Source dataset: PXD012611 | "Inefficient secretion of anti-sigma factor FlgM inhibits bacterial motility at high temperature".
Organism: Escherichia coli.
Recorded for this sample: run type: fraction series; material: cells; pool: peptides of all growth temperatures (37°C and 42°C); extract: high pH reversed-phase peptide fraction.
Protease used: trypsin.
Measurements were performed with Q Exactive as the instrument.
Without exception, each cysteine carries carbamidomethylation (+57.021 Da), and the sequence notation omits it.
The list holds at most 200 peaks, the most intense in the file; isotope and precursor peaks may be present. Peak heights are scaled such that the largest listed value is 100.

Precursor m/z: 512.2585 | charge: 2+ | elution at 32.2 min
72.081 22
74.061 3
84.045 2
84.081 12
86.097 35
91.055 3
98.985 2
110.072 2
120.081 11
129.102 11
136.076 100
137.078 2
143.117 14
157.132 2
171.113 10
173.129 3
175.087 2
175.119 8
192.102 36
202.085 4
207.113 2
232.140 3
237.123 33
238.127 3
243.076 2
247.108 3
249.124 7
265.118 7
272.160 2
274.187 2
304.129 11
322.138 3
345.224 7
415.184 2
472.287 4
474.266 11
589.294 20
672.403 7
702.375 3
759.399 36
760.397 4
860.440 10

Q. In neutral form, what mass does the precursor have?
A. Neutral mass = 2 × (m/z − 1.00728) = 1022.502 Da.

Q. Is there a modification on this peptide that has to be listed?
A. No, none to report.

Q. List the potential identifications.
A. {"YTGIDEIGR": "99%"}

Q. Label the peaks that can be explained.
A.
ion	m/z
imm T	74.061
imm E-H2O	84.045
imm L/I	86.097
imm Y	136.076
imm Y isotope	137.078
int(GI-CO)	143.117
int(GI)	171.113
y1	175.119
y2	232.140
a2	237.123
a2 isotope	238.127
b2-H2O	247.108
b2	265.118
int(TGI)	272.160
b3-H2O	304.129
b3	322.138
y3	345.224
int(GIDE)	415.184
y4	474.266
y5	589.294
y6	702.375
y7	759.399
y7 isotope	760.397
y8	860.440

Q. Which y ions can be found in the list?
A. y1, y2, y3, y4, y5, y6, y7 and y8.